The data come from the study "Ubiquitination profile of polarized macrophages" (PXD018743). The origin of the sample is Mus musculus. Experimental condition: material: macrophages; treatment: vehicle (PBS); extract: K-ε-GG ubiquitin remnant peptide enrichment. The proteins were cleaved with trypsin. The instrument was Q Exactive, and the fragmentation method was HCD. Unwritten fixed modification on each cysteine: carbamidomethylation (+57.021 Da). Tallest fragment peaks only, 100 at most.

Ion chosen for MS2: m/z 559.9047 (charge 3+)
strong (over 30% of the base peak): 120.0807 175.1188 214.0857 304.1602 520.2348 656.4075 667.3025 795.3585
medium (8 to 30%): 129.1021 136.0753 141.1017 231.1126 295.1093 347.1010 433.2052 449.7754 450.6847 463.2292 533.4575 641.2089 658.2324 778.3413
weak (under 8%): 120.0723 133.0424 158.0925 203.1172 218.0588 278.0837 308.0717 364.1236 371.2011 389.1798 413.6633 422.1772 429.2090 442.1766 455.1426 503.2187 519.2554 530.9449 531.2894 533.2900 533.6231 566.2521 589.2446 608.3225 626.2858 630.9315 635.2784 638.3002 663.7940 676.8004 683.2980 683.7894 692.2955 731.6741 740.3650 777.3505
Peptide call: FM[Oxidation]CGEK[GG]QFSEER
ID confidence: confident
Lower-ranked matches: -
Elemental formula: C69H104N20O25S2; Precursor error: -0.0 ppm; Explained intensity: 62%; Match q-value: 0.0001; From protein: Flap endonuclease 1 (Fen1, P39749); Location: 307-318; Measured neutral mass: 1676.692 Da
Ions assigned: F immonium at 120.0807 | C(cam) immonium at 133.0424 | y1-NH3+ at 158.0925 | y1+ at 175.1188 | internal CG at 218.0588 | b2-CH4SO+ at 231.1126 | b2+ at 295.1093 | y2+ at 304.1602 | internal M[Oxidation]C at 308.0717 | internal CGE at 347.1010 | internal K[GG]Q at 371.2011 | y6-H2O++ at 389.1798 | internal GEK[GG] at 429.2090 | y3+ at 433.2052 | b6++ at 442.1766 | b3+ at 455.1426 | y4-NH3+ at 503.2187 | y7++ at 519.2554 | y4+ at 520.2348 | b5+ at 641.2089 | y5+ at 667.3025 | y10-H2O++ at 683.2980 | y10-NH3++ at 683.7894 | y10++ at 692.2955 | y6-H2O+ at 777.3505 | y6-NH3+ at 778.3413 | y6+ at 795.3585